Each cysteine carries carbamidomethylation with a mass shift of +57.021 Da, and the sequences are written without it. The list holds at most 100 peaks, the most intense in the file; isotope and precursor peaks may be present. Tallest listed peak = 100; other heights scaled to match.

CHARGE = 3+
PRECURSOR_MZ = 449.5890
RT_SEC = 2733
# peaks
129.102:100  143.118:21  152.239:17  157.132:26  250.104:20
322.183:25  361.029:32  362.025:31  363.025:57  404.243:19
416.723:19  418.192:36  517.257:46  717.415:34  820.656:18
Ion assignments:
m/z 404.243: y3 +KEK
m/z 717.415: y6 +AEL
m/z 418.192: b4
m/z 517.257: b5 +V
m/z 129.102: y1-H2O
Possible sequences:
- KSSDVIAELKEK (confidence 90%)
Mods: none
Share of listed intensity explained: 47%
Protein match: Serine/threonine-protein kinase StkP (stkP, Q97PA9)
Location: 447-458
Taxon: Streptococcus pneumoniae
Measured neutral mass: 1345.745 Da
Residues whose order the peaks leave open: K1-D4, A7-L9, K10-K12

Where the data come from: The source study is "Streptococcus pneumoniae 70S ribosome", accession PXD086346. The sample was obtained from Streptococcus pneumoniae TIGR4. The study checks for ribosomal protein bL27 and its N-terminal processing in purified 70S ribosomes of Streptococcus pneumoniae. Ribosomes from wild-type TIGR4 are compared with those from a TIGR4 mutant lacking the Prp protease, one run each. Sample details: strain: TIGR4; material: purified 70S ribosome; genotype: wild type; extract: in-gel trypsin digest, three gel slices. Digested with trypsin. The instrument was Q Exactive HF.